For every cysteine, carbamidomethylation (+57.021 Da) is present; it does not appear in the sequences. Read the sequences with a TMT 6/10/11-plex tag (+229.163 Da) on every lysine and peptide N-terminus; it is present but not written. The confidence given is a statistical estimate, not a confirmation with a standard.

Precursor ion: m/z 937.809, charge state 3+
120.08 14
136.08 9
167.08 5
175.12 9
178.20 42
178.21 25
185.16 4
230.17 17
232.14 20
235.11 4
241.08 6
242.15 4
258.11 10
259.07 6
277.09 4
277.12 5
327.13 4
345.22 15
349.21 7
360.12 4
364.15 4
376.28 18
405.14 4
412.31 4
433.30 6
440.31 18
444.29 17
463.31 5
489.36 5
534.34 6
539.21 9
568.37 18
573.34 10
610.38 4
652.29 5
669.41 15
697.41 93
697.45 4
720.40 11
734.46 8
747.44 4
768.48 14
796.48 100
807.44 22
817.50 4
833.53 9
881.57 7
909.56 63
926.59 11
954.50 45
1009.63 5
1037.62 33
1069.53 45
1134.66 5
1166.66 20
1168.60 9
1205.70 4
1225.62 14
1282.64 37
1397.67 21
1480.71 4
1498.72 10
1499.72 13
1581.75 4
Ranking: {"PIQEVLQEM(ox)TDGGVDFSFEVIGR": "near certain, 99%"}
Modifications: oxidation on M9
Theoretical neutral mass: 2810.4000 Da
Explained intensity: 78%
Bonds covered: 21 of 22
Order taken from the database: P1-I2
Explained peaks: 175.12 y1 +R | 232.14 y2 +G | 345.22 y3 +I | 444.29 y4 +V | 573.34 y5 +E | 720.40 y6 +F | 807.44 y7 +S | 954.50 y8 +F | 1069.53 y9 +D | 1168.60 y10 +V | 1225.62 y11 +G | 1282.64 y12 +G | 1397.67 y13 +D | 1498.72 y14 +T | 440.31 b2 +PI | 568.37 b3 +Q | 697.41 b4 +E | 796.48 b5 +V | 909.56 b6 +L | 1037.62 b7 +Q | 1166.66 b8 +E | 1480.71 y14-H2O | 1581.75 y15-CH4SO | 412.31 a2 | 669.41 a4 | 768.48 a5 | 881.57 a6 | 1009.63 a7 | 235.11 int. FS | 242.15 int. IQ | 258.11 int. QE | 259.07 int. EM(ox)-H2O | 277.09 int. EM(ox) | 277.12 int. FE | 364.15 int. SFE | 405.14 int. QEM(ox) | 120.08 immonium F | 230.17 intact tag | 1499.72 y14 iso1

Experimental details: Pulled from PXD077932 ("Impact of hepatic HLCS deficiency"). The sample is from Mus musculus. The proteins were cleaved with trypsin. The fragmentation method was HCD, and the measurements were made on Orbitrap Fusion Lumos.